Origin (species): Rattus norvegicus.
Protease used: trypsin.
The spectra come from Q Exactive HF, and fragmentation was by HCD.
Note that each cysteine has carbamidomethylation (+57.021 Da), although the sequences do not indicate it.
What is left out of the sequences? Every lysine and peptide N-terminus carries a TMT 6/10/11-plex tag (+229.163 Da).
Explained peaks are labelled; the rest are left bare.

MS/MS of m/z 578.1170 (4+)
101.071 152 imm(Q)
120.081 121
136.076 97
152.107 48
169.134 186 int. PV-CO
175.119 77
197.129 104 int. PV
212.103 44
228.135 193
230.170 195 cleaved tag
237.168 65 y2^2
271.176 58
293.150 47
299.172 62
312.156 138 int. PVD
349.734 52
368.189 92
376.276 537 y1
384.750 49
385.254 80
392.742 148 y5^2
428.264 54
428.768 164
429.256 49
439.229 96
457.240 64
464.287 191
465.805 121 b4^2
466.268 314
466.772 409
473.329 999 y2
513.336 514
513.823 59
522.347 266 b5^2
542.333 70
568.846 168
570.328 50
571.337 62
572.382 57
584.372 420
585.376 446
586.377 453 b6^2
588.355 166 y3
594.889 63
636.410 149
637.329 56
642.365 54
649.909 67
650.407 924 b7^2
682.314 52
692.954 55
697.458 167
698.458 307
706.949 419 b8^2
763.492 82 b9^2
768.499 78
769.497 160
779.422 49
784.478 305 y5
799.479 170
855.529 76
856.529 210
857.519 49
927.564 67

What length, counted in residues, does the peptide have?
Number of residues: 14.

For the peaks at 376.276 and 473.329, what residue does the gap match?
The peaks are 97.053 apart, matching proline (P) with residue mass 97.053.

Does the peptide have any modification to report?
No, none.

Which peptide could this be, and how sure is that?
LKETLQQLLPVDPK
Conf.: 99%

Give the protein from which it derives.
Trans-Golgi network integral membrane protein TGN38 (Ttgn1, P19814), residues 105 to 118; the same sequence is also encoded elsewhere (other genes: 1).